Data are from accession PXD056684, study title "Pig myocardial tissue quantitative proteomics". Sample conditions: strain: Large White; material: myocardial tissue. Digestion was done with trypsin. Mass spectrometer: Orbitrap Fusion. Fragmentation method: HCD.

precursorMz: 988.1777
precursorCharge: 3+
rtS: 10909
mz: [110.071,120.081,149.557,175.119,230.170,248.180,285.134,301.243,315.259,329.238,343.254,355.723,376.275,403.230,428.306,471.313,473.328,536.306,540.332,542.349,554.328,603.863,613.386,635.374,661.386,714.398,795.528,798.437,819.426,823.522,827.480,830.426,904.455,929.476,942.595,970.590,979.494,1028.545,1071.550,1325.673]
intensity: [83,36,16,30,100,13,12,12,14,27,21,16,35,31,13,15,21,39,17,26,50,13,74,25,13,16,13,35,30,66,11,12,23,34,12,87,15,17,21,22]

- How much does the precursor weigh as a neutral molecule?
  That works out to 2961.511 Da: (m/z − 1.00728) × 3.

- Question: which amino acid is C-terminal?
  Lysine (K).

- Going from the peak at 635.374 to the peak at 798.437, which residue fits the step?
  The step is 163.063; tyrosine (Y) has residue mass 163.063 and matches it.

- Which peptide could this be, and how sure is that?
  1) [+229.1629]-VVNAPIFHVNSDDPEAVMYVC[+57.0215]K[+229.1629] 99%

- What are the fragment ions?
  110.071 (immonium H) | 120.081 (immonium F) | 230.170 (cleaved tag) | 285.134 (int. FH) | 301.243 (a(1)) | 329.238 (b(1)) | 376.275 (y(1)) | 428.306 (b(2)) | 536.306 (y(2)) | 542.349 (b(3)) | 554.328 (b(8)²⁺) | 603.863 (b(9)²⁺) | 613.386 (b(4)) | 635.374 (y(3)) | 795.528 (a(6)) | 798.437 (y(4)) | 819.426 (b(13)²⁺) | 823.522 (b(6)) | 929.476 (y(5)) | 942.595 (a(7)) | 970.590 (b(7)) | 1028.545 (y(6)) | 1325.673 (y(9))

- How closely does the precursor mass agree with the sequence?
  The mass error is -0.7 ppm, as the calculated m/z is 988.1784.

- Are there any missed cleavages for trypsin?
  No site was missed.

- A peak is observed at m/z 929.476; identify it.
  The signal at m/z 929.476 corresponds to y(5), namely the last 5 residues (MYVCK), charge 1+.

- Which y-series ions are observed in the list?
  y1, y2, y3, y4, y5, y6 and y9.